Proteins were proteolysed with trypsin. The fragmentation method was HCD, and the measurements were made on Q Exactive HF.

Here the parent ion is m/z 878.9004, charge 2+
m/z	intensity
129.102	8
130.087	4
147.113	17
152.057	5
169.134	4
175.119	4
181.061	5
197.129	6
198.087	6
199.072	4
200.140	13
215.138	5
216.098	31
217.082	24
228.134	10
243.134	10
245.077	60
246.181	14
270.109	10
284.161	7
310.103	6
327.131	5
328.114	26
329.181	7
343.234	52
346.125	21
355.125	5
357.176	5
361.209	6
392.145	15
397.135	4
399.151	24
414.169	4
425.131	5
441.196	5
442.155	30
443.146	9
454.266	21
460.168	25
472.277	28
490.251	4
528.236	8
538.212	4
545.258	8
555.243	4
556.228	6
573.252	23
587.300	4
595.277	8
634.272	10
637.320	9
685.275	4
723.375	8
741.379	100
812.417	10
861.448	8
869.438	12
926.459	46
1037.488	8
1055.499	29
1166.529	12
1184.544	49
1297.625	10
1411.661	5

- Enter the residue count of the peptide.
  Residues: 17.

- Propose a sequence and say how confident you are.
  DETNIEEGGAPGDEPVK, probability 0.99

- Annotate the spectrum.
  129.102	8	y1-H2O
130.087	4	y1-NH3
147.113	17	y1
152.057	5	?
169.134	4	internal-PV-CO
175.119	4	?
181.061	5	?
197.129	6	internal-PV
198.087	6	internal-TN-H2O
199.072	4	?
200.140	13	internal-NI-CO
215.138	5	internal-IE-CO
216.098	31	internal-TN
217.082	24	a2
228.134	10	internal-NI
243.134	10	internal-IE
245.077	60	b2
246.181	14	y2
270.109	10	internal-PGD
284.161	7	?
310.103	6	?
327.131	5	?
328.114	26	b3-H2O
329.181	7	internal-TNI
343.234	52	y3
346.125	21	b3
355.125	5	?
357.176	5	internal-NIE
361.209	6	?
392.145	15	?
397.135	4	?
399.151	24	internal-PGDE
414.169	4	?
425.131	5	?
441.196	5	internal-DEPV
442.155	30	b4-H2O
443.146	9	b4-NH3
454.266	21	y4-H2O
460.168	25	b4
472.277	28	y4
490.251	4	?
528.236	8	?
538.212	4	?
545.258	8	a5
555.243	4	b5-H2O
556.228	6	b5-NH3
573.252	23	b5
587.300	4	y5
595.277	8	?
634.272	10	?
637.320	9	?
685.275	4	b6-NH3
723.375	8	?
741.379	100	y7
812.417	10	y8
861.448	8	?
869.438	12	y9
926.459	46	y10
1037.488	8	y11-H2O
1055.499	29	y11
1166.529	12	y12-H2O
1184.544	49	y12
1297.625	10	y13
1411.661	5	y14